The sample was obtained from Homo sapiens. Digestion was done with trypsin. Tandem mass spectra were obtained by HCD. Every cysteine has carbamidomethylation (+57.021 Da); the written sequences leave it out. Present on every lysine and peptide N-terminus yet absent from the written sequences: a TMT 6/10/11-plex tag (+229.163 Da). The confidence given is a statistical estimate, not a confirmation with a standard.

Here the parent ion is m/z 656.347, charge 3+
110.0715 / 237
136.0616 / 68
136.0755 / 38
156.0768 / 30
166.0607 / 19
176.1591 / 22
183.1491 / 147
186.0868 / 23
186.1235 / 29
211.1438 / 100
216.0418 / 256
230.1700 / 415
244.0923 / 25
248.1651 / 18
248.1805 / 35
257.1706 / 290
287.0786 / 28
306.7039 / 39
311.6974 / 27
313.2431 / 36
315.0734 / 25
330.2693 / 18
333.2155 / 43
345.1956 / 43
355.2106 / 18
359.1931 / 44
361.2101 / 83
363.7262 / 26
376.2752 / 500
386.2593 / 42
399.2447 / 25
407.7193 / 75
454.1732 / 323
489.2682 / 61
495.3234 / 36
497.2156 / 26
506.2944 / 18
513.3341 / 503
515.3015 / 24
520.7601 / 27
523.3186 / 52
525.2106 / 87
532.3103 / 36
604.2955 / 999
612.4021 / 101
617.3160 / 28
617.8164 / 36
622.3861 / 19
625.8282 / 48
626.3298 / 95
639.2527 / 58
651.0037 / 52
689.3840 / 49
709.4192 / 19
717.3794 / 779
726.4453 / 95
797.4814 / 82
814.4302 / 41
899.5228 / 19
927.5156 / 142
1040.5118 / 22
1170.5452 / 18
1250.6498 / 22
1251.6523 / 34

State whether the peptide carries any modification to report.
Yes: phosphorylation on Y7.

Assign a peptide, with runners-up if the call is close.
1) MQDIPIY[+79.9663]ANVHK, very strong

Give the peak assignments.
m/z 110.0715: imm. H
m/z 136.0755: imm. Y
m/z 183.1491: int IP-CO
m/z 186.0868: int AN
m/z 211.1438: int IP
m/z 216.0418: imm. Y(ph)
m/z 230.1700: tag ion
m/z 244.0923: int QD
m/z 257.1706: y2++
m/z 287.0786: int Y[+79.9663]A-CO
m/z 306.7039: y3++
m/z 315.0734: int Y[+79.9663]A
m/z 333.2155: a1
m/z 355.2106: y4-NH3++
m/z 361.2101: b1
m/z 363.7262: y4++
m/z 376.2752: y1
m/z 399.2447: y5++
m/z 454.1732: int PIY[+79.9663]
m/z 489.2682: b2
m/z 495.3234: y2-H2O
m/z 513.3341: y2
m/z 520.7601: y6++
m/z 525.2106: int PIY[+79.9663]A
m/z 604.2955: b3
m/z 612.4021: y3
m/z 617.3160: y8-NH3++
m/z 617.8164: y8-NH3++ isotope
m/z 625.8282: y8++
m/z 639.2527: int PIY[+79.9663]AN
m/z 689.3840: a4
m/z 709.4192: y4-NH3
m/z 717.3794: b4
m/z 726.4453: y4
m/z 797.4814: y5
m/z 814.4302: b5
m/z 899.5228: a6
m/z 927.5156: b6
m/z 1040.5118: y6
m/z 1170.5452: b7
m/z 1250.6498: y8

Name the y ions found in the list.
y1, y2, y3, y4, y5, y6 and y8.